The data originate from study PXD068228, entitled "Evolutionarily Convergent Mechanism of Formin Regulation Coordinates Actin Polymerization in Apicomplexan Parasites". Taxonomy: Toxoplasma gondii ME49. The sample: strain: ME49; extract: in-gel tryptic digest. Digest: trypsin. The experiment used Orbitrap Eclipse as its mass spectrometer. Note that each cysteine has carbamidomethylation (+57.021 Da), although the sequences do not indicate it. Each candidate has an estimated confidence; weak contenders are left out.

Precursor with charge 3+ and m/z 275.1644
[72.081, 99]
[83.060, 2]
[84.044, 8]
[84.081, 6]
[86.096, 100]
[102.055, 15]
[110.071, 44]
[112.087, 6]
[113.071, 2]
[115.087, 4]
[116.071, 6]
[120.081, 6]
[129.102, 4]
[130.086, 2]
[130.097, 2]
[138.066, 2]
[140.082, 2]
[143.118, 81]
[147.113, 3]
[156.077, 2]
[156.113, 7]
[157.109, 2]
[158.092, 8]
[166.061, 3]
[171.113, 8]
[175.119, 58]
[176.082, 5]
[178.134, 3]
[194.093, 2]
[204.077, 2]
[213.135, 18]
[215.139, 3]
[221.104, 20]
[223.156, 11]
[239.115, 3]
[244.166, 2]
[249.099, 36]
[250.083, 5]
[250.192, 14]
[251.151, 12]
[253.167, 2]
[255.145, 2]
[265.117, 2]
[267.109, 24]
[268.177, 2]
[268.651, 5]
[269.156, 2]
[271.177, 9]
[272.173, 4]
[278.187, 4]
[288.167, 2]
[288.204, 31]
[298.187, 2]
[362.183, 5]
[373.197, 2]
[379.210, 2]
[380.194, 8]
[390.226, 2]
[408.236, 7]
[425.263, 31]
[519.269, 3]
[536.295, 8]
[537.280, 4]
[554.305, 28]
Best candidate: VAVEHIR
Assignment confidence: low
Also possible: VAVEIHR - very low
Precursor neutral mass: 822.471 Da
Fragment assignments for the first candidate: 72.08 = imm. V, 84.04 = imm. E-H2O, 86.10 = imm. L/I, 102.06 = imm. E, 110.07 = imm. H, 112.09 = imm. R-NH3, 143.12 = a2, 157.11 = y1-H2O, 158.09 = y1-NH3, 171.11 = b2, 175.12 = y1, 213.14 = y3(2+), 223.16 = internal HI-CO, 239.12 = internal EH-CO, 249.10 = internal EH-H2O, 251.15 = internal HI, 267.11 = internal EH, 268.65 = y4-H2O(2+), 271.18 = y2-NH3, 288.20 = y2, 362.18 = internal EHI-H2O, 380.19 = internal EHI, 408.24 = y3-NH3, 425.26 = y3, 536.30 = y4-H2O, 537.28 = y4-NH3, 554.31 = y4